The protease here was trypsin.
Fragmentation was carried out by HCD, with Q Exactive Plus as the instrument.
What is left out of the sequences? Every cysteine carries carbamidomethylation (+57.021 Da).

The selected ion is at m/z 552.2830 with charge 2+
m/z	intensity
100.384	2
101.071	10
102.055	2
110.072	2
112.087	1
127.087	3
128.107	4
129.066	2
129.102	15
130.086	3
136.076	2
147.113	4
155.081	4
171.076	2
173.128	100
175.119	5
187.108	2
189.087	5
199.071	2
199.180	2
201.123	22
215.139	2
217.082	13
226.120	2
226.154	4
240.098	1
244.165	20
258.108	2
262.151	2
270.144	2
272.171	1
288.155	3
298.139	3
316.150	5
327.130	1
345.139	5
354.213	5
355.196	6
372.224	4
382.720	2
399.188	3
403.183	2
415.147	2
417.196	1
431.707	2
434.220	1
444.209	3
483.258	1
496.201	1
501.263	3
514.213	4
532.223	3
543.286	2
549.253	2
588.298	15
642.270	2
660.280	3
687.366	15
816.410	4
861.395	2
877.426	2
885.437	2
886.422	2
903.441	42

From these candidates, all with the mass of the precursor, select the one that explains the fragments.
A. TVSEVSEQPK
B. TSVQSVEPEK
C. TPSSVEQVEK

A, sequence TVSEVSEQPK. Matched ions (b and y): 11 for A, 4 for B and 1 for C.

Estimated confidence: 99%
Fragment matches:
imm. Q 101.071
imm. E 102.055
y1-H2O 129.102
y1-NH3 130.086
y1 147.113
a2 173.128
VS internal 187.108
SE-CO internal 189.087
SE-H2O internal 199.071
b2 201.123
SE internal 217.082
QP internal 226.120
y2-H2O 226.154
EQ-H2O internal 240.098
y2 244.165
EQ internal 258.108
b3-H2O 270.144
b3 288.155
VSE-H2O internal 298.139
VSE internal 316.150
SEQ-H2O internal 327.130
SEQ internal 345.139
y3-H2O 354.213
y3-NH3 355.196
y3 372.224
b4-H2O 399.188
SEVS internal 403.183
b4 417.196
VSEQ internal 444.209
y4-H2O 483.258
y4 501.263
y5 588.298
y6 687.366
y7 816.410
y8-H2O 885.437
y8-NH3 886.422
y8 903.441